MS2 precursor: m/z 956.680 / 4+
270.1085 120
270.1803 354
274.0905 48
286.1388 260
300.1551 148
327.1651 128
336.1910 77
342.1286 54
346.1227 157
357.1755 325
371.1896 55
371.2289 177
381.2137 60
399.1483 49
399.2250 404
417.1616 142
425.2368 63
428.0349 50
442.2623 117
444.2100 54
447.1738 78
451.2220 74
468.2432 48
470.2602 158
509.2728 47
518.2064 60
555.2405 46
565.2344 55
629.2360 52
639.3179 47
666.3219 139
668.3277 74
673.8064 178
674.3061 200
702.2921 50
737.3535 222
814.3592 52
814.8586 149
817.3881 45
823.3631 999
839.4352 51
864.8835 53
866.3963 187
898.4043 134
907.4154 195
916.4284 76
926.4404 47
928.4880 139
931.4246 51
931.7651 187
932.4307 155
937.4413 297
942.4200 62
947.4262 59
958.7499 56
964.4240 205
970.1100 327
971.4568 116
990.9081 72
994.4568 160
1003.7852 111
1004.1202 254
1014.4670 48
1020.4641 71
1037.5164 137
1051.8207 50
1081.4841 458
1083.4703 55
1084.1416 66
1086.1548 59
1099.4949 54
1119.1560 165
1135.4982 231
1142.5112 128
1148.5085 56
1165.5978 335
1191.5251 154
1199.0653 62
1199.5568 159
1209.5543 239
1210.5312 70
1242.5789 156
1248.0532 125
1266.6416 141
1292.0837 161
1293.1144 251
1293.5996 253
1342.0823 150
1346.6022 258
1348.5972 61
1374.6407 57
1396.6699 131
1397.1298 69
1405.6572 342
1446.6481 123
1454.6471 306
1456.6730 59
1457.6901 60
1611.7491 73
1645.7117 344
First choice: IGVEASEETPQTSLSSARPGT(+79.97)PSDHQSQEASQFER
Probability correct: 95%
Theoretical neutral mass: 3822.6970 Da | Explained intensity: 64% | Bonds covered: 19 of 34 | Order not fixed by the main ion series: I1-V3, S6-E8, P10-Q11, S15-R18, P19-T21, P22-D24, S31-Q32, F33-R35
Fragment assignments: b3 270.1803 | int(GVE) 286.1388 | int(VEA) 300.1551 | int(TPQ) 327.1651 | int(SEE) 346.1227 | int(GVEA) 357.1755 | a4 371.2289 | b4-H2O 381.2137 | b4 399.2250 | int(EASE) 417.1616 | a5 442.2623 | int(SEET) 447.1738 | y3 451.2220 | b5 470.2602 | int(PSDHQ) 565.2344 | y5 666.3219 | b7-H2O 668.3277 | y11 2+ 673.8064 | y11 2+ isotope 674.3061 | y6 737.3535 | y14-H2O 2+ 814.3592 | y14-NH3 2+ 814.8586 | y14 2+ 823.3631 | y15-H3PO4 2+ 864.8835 | y7 866.3963 | b9-H2O 898.4043 | b9 916.4284 | y26 3+ 970.1100 | y17 2+ 990.9081 | y8 994.4568 | y27 3+ 1003.7852 | y27 3+ isotope 1004.1202 | y9 1081.4841 | y31 3+ 1142.5112 | y21 2+ 1191.5251 | y22-H3PO4 2+ 1199.0653 | y22-H3PO4 2+ isotope 1199.5568 | y10 1209.5543 | b12 1242.5789 | y22 2+ 1248.0532 | y24-H3PO4 2+ 1293.1144 | y24 2+ 1342.0823 | y11 1346.6022 | y25-H2O 2+ 1397.1298 | y26-H3PO4 2+ 1405.6572 | y26 2+ 1454.6471 | y14 1645.7117

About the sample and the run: The study covers Macaca mulatta and Rattus norvegicus. Digestion: trypsin. Instrument of acquisition: Q Exactive.